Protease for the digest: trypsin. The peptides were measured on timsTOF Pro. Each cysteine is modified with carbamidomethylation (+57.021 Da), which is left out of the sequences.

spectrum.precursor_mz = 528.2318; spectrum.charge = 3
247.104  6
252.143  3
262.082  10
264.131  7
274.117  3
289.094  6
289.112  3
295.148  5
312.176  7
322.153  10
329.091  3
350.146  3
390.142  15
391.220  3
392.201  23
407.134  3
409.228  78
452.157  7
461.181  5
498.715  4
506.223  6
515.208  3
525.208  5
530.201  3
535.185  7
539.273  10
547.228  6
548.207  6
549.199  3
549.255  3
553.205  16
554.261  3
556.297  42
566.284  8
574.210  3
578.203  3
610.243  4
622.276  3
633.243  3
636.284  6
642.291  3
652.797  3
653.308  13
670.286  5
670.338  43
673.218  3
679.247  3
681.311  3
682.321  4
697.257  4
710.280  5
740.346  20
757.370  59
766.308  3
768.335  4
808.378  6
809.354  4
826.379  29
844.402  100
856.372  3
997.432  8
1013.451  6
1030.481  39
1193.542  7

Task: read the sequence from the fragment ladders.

Precursor at m/z 528.2318 and 3+, hence neutral mass 1581.674 Da.

y ladder, starting at 19.018 for water plus a proton, read from the C-terminus:
y2 312.176: +293.158 = a gap that could be H + R
y3 409.228: +97.052 = P
y4 556.297: +147.069 = F
y5 670.338: +114.041 = N
y6 757.370: +87.032 = S
y7 844.402: +87.032 = S
y8 1030.481: +186.079 = W
y9 1193.542: +163.061 = Y
Step from the final y ion to the whole peptide (MH+): 389.14 = an unassigned stretch

The b ions, taken from the N-terminus, build up from a proton (1.007):
b2 262.082: +261.075 = a gap that could be C(+57.02) + T, or M(+15.99) + N
b3 390.142: +128.060 = Q
b4 553.205: +163.063 = Y

The steps fix [gap 261.075]QYWSSNFP[gap 293.158], where a mass stands for residues that they leave open.

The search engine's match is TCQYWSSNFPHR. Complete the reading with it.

261.075 Da is TC[Carbamidomethyl], whose residues add up to 261.078.
293.158 Da is HR, whose residues add up to 293.160.
The whole peptide comes to 1581.678 Da, against 1581.674 measured.

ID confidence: almost certain, 99%
Peak identities: y2 (312.176), y3 (409.228), y4 (556.297), y5 (670.338), y6 (757.370), y7 (844.402), y8 (1030.481), y9 (1193.542), b2 (262.082), b3 (390.142), b4 (553.205), y2-NH3 (295.148), y3-H2O (391.220), y3-NH3 (392.201), y4-NH3 (539.273), y5-NH3 (653.308), y6-NH3 (740.346), y8-NH3 (1013.451), a4 (525.208), int. WS (274.117), int. CQ (289.094), int. SSN (289.112), int. YW-CO (322.153), int. YW (350.146), int. CQY (452.157)